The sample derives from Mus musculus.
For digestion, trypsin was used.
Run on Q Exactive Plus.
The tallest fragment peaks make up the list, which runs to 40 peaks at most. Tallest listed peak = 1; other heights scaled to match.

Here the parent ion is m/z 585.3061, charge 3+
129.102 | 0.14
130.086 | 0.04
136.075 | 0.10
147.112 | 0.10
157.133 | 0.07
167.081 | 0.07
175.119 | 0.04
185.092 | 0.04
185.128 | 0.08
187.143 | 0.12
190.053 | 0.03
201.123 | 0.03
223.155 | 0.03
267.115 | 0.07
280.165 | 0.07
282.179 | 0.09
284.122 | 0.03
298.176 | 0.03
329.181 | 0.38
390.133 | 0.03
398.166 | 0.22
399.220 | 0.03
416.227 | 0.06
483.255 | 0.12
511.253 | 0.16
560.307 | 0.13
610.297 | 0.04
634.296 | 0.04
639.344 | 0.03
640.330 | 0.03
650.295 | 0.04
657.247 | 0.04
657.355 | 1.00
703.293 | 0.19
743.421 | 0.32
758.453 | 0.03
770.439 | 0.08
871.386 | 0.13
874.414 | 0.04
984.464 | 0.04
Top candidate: LAEMEEPALLPGENIK
Reliability: 0.90
Modifications: none; Intensity explained: 68%; Protein match: Phosphatidylinositol-3,5-bisphosphate 3-phosphatase MTMR2 (Mtmr2, Q9Z2D1); Order not fixed by the main ion series: L1-A2, E3-E6, P7-A8, G12-I15
Fragment ions: y1-H2O 129.10, y1-NH3 130.09, y1 147.11, a2 157.13, b2 185.13, PAL internal 282.18, PGE internal 284.12, y6++ 329.18, EME internal 390.13, PGEN internal 398.17, PGENI internal 511.25, y5 560.31, y6-H2O 639.34, y6-NH3 640.33, y6 657.36, b6 703.29, y7 770.44, b8 871.39, b9 984.46